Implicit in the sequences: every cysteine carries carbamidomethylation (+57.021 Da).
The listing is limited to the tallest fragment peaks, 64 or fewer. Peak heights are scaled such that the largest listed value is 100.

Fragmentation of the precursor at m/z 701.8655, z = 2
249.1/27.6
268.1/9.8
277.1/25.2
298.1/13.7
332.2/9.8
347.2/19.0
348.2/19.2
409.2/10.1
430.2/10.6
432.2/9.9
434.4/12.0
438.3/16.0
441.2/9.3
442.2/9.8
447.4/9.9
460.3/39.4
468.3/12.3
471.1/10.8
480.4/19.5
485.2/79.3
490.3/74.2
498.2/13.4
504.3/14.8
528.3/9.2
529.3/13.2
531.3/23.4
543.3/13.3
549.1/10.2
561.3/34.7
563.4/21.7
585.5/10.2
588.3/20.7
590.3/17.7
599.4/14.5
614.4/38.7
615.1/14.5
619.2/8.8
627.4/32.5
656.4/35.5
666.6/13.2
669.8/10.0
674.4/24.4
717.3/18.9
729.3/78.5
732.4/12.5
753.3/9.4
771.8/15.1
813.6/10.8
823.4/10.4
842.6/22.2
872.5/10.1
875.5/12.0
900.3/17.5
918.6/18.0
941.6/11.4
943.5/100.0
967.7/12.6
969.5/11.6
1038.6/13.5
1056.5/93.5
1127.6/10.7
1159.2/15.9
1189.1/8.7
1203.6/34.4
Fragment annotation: 943.5 = y8, 1056.5 = y9, 485.2 = y4, 729.3 = y6, 460.3 = b4, 614.4 = y5, 656.4 = b6-H2O, 561.3 = b5, 1203.6 = y10, 674.4 = b6, 842.6 = y7, 347.2 = b3, 918.6 = b8, 1038.6 = y9-H2O, 543.3 = b5-H2O, 666.6 = y11^2, 468.3 = y4-NH3, 432.2 = a4, 442.2 = b4-H2O
Peptide: AQFITLDEPNVR
ID confidence: 0.90
Modified residues: none
Theoretical neutral mass: 1401.7252 Da
Mass error: -6.3 ppm
Intensity explained: 50%
Bonds covered: 8 of 11
Neutral mass: 1401.716 Da
Stretches of unproven order: P9-R12

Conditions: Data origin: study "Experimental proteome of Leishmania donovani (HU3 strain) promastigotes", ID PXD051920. The sample was obtained from Leishmania donovani. Deep proteome profiling of Leishmania donovani HU3 promastigotes used for proteogenomic re-annotation of the genome, including new protein-coding genes, N-terminal extensions and post-translational modifications. A single cultured sample was digested by different procedures (S-Trap or in-gel, trypsin or chymotrypsin) and analysed by LC-MS/MS; there are no experimental groups. Conditions of this sample: strain: HU3; material: promastigote cells; time: mid-logarithmic growth phase; medium: RPMI with 10% fetal bovine serum and hemin. Proteolysis was carried out with trypsin. These spectra were measured on LTQ Orbitrap Velos. MS2 resolution: low (0.5 m/z tolerance).